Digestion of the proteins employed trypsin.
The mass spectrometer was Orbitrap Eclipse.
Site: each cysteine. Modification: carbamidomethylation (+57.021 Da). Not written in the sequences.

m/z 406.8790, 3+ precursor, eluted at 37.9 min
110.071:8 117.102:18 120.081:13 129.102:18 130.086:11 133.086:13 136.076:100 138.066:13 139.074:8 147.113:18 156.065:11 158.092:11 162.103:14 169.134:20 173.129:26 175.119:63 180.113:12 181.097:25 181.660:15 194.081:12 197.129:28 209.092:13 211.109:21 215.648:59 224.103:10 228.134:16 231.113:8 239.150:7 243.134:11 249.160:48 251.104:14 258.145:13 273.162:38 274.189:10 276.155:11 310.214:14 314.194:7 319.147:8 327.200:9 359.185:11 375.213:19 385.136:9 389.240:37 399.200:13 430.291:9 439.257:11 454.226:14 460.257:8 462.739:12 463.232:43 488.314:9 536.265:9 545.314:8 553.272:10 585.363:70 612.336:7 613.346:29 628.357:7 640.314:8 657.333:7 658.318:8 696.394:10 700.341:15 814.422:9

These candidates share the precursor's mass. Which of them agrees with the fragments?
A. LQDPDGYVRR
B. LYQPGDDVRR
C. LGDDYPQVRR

Final answer: B, LYQPGDDVRR. Matched b and y fragment ions: 5 for A, 8 for B and 4 for C.

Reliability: confident, 99%
Peak labels:
ion	m/z
y1 +R	175.12
y3 +VR	430.29
y3^2+	215.65
y4 +D	545.31
y4^2+	273.16
y6^2+ +GD	359.19
y7 +P	814.42
y9^2+ +YQ	553.27
y1-NH3	158.09
y2-NH3	314.19
y6-NH3	700.34
y7-NH3^2+	399.20
y8-H2O^2+	462.74
y8-NH3^2+	463.23
a2	249.16
internal PGDD	385.14
Y immonium	136.08